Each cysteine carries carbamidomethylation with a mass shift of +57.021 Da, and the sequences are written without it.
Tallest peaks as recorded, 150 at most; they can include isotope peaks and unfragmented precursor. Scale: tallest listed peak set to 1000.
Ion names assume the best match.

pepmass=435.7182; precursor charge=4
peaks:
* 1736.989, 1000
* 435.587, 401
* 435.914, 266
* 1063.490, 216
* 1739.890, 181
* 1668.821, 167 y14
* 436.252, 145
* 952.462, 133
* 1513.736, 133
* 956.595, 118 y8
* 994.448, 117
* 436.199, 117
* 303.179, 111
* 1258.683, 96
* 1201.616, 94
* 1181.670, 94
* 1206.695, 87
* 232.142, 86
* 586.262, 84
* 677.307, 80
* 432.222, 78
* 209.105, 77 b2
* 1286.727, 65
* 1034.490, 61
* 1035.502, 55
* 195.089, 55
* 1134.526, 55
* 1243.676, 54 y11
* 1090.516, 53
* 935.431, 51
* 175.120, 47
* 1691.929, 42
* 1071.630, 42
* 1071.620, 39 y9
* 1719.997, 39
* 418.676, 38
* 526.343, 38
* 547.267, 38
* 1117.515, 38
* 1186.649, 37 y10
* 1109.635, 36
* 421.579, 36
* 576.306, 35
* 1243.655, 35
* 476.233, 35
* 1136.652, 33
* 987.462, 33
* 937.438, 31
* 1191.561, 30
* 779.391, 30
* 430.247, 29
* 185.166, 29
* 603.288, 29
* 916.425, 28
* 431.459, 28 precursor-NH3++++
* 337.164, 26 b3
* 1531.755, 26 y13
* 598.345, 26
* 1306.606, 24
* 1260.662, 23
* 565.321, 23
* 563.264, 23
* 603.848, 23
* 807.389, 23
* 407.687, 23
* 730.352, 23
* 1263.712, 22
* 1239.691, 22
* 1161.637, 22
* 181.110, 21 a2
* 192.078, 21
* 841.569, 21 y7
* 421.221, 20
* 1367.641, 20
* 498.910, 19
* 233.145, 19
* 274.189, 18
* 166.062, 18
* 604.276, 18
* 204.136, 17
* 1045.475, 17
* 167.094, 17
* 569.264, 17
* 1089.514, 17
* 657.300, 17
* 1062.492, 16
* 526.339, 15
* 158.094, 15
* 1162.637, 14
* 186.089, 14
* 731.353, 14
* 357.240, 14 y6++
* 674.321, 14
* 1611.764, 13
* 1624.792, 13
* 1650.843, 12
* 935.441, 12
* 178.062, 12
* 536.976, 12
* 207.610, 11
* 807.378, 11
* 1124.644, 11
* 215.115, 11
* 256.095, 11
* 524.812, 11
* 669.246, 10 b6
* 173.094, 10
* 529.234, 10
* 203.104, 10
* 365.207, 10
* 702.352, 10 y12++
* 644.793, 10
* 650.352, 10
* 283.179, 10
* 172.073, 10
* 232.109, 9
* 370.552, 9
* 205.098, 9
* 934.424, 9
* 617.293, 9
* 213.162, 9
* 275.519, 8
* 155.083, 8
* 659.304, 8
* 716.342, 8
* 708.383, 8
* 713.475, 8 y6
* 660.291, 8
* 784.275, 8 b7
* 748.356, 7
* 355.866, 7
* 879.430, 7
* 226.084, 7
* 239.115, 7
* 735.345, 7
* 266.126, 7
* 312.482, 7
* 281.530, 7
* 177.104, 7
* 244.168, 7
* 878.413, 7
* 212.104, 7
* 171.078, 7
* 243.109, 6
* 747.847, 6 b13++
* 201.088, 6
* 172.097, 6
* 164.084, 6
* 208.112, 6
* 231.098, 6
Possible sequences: {"AHQCGDDDKTRPLVK": 0.90}
Modified residues: only the fixed ones | Formula: C71H118N24O25S | Monoisotopic mass: 1738.8421 Da | Cleavages seen: 10 of 14 | Source protein: Telomerase RNA component interacting RNase (TRIR, Q9BQ61)

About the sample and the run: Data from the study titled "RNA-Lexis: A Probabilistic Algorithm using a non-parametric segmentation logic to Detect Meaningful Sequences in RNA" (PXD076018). Species: Homo sapiens. Cleaved with trypsin. Instrument of acquisition: Orbitrap Exploris 480. Fragment m/z values are singly charged equivalents where a charge could be assigned, and as recorded otherwise.